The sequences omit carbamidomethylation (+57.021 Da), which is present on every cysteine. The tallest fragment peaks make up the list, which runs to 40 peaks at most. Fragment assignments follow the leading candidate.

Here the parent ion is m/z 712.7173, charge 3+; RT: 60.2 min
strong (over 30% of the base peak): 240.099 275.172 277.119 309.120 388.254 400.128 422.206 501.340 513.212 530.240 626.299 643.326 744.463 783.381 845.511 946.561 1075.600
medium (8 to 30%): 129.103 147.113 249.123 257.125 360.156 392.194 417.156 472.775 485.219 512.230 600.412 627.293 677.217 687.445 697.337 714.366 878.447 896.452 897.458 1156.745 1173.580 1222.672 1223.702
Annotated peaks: none
Rank 1: unidentified

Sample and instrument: The sample is from Homo sapiens. Sample conditions: material: lens fiber cells; extract: urea-insoluble fraction. The peptides result from digestion with trypsin. Acquisition: HCD on Q Exactive.